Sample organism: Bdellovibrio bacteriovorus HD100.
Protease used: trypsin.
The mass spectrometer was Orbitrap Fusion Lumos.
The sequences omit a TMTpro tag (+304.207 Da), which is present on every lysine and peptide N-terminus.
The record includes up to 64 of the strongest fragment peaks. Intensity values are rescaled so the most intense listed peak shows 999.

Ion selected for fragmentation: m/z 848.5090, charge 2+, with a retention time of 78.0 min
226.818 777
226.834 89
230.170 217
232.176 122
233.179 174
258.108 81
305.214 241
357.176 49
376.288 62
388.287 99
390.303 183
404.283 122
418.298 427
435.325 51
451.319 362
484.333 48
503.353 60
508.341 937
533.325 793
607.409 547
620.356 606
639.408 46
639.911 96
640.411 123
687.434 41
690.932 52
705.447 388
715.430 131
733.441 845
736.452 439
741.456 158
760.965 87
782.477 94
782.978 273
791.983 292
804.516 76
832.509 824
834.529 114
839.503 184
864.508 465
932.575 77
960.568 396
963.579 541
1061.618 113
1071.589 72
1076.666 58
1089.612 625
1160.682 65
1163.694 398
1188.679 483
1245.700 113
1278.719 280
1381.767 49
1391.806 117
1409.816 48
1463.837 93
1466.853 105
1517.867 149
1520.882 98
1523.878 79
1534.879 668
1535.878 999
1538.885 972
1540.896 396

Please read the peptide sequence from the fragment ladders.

The precursor's neutral mass is 1695.003 Da, given m/z 848.5090 and charge 2+.

The y ions, taken from the C-terminus, build up from water plus a proton (19.018):
y1 451.319: +432.301 = K(+304.21)
y2 508.341: +57.022 = G
y3 607.409: +99.068 = V
y4 736.452: +129.043 = E
y5 864.508: +128.056 = Q
y6 963.579: +99.071 = V
y7 1076.666: +113.087 = L/I
y8 1163.694: +87.028 = S
y9 1278.719: +115.025 = D
What remains between the final y ion and the whole peptide (MH+)? 417.29 = L/I with the terminal +304.21

b ladder as read from the N-terminus, with a proton (1.007) as the base:
b1 418.298: +417.291 = L/I with the terminal +304.21
b2 533.325: +115.027 = D
b3 620.356: +87.031 = S
b4 733.441: +113.085 = L/I
b5 832.509: +99.068 = V
b6 960.568: +128.059 = Q
b7 1089.612: +129.044 = E
b8 1188.679: +99.067 = V
b9 1245.700: +57.021 = G
The whole peptide (MH+ - H2O) lies 432.30 above the last b ion, matching K(+304.21)

The match is the peptide LDSIVQEVGK. Its calculated mass is 1695.006 Da. Caveat: nothing in these steps tells L from I.

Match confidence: near certain
Fragment assignments:
internal QE: 258.11
intact tag: 305.21
internal VQE: 357.18
a1: 390.30
b1: 418.30
y1: 451.32
y2: 508.34
b2: 533.33
y3: 607.41
b3: 620.36
a4: 705.45
b4-H2O: 715.43
b4: 733.44
y4: 736.45
a5: 804.52
b5: 832.51
p-H2O 2+: 839.50
y5: 864.51
a6: 932.58
b6: 960.57
y6: 963.58
a7: 1061.62
y7: 1076.67
b7: 1089.61
a8: 1160.68
y8: 1163.69
b8: 1188.68
b9: 1245.70
y9: 1278.72